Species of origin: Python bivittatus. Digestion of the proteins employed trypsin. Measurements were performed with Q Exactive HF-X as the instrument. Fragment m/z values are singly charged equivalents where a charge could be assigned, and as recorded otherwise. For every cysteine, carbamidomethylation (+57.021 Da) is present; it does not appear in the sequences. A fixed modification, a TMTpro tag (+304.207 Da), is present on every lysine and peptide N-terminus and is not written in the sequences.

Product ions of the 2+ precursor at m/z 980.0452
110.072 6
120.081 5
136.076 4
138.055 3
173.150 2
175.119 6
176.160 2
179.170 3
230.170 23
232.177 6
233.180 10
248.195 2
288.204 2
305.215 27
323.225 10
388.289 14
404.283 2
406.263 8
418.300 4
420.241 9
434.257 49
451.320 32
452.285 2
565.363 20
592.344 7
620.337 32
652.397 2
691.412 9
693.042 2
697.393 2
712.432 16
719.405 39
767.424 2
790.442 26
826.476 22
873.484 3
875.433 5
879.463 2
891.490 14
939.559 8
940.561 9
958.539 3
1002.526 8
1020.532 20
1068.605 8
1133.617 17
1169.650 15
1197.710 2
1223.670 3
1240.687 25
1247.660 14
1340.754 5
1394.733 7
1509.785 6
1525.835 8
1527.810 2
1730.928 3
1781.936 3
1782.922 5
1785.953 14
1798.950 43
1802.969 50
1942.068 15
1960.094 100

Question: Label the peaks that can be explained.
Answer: 120.081 (imm F), 305.215 (tag ion), 406.263 (a1), 434.257 (b1), 451.320 (y1), 565.363 (y2), 592.344 (a2), 620.337 (b2), 691.412 (a3), 712.432 (y3), 719.405 (b3), 790.442 (b4), 826.476 (y4), 873.484 (b5-H2O), 891.490 (b5), 939.559 (y5), 940.561 (y5 isotope), 1002.526 (b6-H2O), 1020.532 (b6), 1068.605 (y6), 1133.617 (b7), 1169.650 (y7), 1223.670 (y8-NH3), 1240.687 (y8), 1247.660 (b8), 1394.733 (b9), 1525.835 (y10)

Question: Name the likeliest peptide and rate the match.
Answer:
1. EWVATELNFNK, firm, 99%

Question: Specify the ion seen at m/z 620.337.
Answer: m/z 620.337, ion b2, the first 2 residues (EW), charge 1+.

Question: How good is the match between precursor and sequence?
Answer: Against the calculated m/z of 980.0452, the error is 0.0 ppm.

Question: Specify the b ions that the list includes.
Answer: b1, b2, b3, b4, b5, b6, b7, b8 and b9.